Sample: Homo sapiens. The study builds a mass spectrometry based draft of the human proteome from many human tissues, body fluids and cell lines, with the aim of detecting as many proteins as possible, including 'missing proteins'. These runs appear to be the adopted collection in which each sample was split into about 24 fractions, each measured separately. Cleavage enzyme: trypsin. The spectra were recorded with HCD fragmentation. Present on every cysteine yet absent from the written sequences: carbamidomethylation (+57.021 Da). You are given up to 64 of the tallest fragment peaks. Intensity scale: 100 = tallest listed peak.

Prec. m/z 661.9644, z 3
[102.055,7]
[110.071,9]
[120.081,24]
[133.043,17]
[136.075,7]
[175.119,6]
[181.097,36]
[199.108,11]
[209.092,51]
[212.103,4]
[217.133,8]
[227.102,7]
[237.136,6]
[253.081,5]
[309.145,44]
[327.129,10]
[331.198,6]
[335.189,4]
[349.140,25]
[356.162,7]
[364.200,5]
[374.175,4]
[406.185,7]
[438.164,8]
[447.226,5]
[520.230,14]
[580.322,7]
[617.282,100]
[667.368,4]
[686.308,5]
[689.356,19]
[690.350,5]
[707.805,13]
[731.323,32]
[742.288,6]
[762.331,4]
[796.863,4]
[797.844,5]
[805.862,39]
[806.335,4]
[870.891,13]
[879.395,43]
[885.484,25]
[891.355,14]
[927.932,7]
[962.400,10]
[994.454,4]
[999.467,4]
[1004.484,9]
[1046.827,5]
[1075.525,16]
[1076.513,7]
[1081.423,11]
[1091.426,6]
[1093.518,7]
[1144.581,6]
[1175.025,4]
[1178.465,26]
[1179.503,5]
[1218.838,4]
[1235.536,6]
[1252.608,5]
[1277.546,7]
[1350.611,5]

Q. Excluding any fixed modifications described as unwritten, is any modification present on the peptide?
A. Yes - acetylation on the N-terminus.

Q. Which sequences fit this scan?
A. (ac)-SPFPVHVSEACNPNACR 99%

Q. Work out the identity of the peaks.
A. [(102.06, "a1"), (110.07, "imm(H)"), (120.08, "imm(F)"), (133.04, "imm(C(cam))"), (175.12, "y1"), (199.11, "a2"), (209.09, "b2-H2O"), (212.10, "NP internal"), (227.10, "b2"), (237.14, "VH internal"), (309.15, "y5++"), (356.16, "b3-H2O"), (374.18, "b3"), (406.19, "y3"), (447.23, "b8++"), (520.23, "y4"), (617.28, "y5"), (707.81, "y12++"), (731.32, "y6"), (796.86, "y14-H2O++"), (805.86, "y14++"), (870.89, "y15-NH3++"), (879.40, "y15++"), (891.36, "y7"), (927.93, "y16++"), (962.40, "y8"), (1004.48, "b9-H2O"), (1075.53, "b10-H2O"), (1091.43, "y9"), (1093.52, "b10"), (1178.47, "y10"), (1235.54, "b11-H2O"), (1277.55, "y11")]

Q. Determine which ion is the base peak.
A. Ion: y5. m/z: 617.282. Corresponds to the last 5 residues (PNACR), charge 1+.

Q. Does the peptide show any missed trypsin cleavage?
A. Zero missed sites.